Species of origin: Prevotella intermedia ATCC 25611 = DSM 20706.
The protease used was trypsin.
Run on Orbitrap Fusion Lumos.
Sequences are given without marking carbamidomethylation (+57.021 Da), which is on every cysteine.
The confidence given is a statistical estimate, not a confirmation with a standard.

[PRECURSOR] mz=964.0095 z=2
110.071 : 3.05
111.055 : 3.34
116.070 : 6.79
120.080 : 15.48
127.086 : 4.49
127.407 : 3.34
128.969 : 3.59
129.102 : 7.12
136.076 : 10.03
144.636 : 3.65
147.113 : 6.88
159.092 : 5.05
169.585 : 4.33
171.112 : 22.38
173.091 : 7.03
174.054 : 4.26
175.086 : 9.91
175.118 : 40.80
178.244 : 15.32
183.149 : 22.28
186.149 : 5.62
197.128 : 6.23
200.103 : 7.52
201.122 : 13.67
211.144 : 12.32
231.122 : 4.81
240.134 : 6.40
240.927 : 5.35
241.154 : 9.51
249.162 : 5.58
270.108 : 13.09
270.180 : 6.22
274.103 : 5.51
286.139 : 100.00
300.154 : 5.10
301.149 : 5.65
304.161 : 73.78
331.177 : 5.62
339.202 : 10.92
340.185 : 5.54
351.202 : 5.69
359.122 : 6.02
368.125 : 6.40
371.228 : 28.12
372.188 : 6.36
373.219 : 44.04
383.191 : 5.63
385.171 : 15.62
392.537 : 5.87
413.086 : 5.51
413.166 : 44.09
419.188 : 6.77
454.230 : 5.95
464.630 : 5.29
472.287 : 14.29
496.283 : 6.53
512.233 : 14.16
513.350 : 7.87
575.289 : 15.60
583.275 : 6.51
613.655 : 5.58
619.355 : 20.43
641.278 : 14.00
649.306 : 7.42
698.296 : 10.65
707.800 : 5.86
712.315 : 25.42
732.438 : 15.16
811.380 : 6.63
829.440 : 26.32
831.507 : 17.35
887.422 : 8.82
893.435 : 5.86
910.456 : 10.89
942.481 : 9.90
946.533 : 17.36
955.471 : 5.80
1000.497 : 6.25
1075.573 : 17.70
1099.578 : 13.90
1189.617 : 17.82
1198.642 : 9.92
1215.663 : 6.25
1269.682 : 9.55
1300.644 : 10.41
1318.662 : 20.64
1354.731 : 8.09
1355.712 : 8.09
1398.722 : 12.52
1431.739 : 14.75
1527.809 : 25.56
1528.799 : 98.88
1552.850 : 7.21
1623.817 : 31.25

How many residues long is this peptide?
The peptide is 17 residues long.

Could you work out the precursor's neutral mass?
With 1.00728 as the proton mass, (m/z − 1.00728) × 2 = 1926.004 Da.

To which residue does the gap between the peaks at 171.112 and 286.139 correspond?
Measured gap 115.027 versus residue mass 115.027: a match to aspartate (D).

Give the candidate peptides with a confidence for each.
VADIPLQ(+0.98)NEDVLFVPTR, 98%

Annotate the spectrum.
120.080,imm(F)
171.112,b2+
175.118,y1+
286.139,b3+
300.154,int ADI
340.185,int PLQ(+0.98)
373.219,y3+
454.230,int PLQ(+0.98)N
472.287,y4+
583.275,int PLQ(+0.98)NE
619.355,y5+
698.296,int PLQ(+0.98)NED
732.438,y6+
831.507,y7+
946.533,y8+
1075.573,y9+
1189.617,y10+
1300.644,y11-H2O+
1318.662,y11+
1431.739,y12+
1528.799,y13+

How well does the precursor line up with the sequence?
Against the calculated m/z of 964.0122, the error is -2.8 ppm.

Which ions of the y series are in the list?
y1, y3, y4, y5, y6, y7, y8, y9, y10, y11, y12 and y13.